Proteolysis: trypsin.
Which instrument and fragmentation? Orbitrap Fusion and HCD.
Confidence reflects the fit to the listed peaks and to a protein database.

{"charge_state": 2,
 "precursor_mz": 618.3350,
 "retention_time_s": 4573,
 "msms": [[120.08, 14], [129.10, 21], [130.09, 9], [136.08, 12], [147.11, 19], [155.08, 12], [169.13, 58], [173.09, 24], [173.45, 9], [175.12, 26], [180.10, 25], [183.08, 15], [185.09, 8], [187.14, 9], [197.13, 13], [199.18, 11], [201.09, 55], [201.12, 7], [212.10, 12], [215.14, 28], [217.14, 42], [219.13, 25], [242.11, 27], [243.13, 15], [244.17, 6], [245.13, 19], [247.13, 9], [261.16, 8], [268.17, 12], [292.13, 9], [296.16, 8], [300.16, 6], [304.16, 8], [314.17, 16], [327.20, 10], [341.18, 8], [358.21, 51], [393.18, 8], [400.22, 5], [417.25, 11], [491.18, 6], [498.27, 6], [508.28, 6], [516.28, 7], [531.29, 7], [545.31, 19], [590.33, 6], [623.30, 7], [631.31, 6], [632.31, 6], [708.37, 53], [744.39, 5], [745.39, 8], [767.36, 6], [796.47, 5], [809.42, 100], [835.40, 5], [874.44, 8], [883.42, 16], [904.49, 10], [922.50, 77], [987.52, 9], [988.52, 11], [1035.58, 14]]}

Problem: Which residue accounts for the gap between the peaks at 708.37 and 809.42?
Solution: It works out to 101.05, which fits threonine (T) (residue mass 101.05).

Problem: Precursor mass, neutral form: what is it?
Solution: 1234.655 Da = 2 × (m/z − 1.00728).

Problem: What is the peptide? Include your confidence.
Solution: EAILTYQIER
Match confidence: 0.99

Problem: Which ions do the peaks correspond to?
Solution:
- 136.08: imm(Y)
- 173.09: a2
- 175.12: y1
- 183.08: b2-18
- 187.14: internal LT-28
- 197.13: internal LT-18
- 201.09: b2
- 215.14: internal LT
- 243.13: internal IE
- 292.13: internal YQ
- 296.16: b3-18
- 304.16: y2
- 314.17: b3
- 393.18: internal TYQ
- 400.22: y3-17
- 417.25: y3
- 545.31: y4
- 708.37: y5
- 809.42: y6
- 904.49: y7-18
- 922.50: y7
- 1035.58: y8

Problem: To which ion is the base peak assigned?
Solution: Identity of m/z 809.42: y6 - the last 6 residues (TYQIER), charge 1+.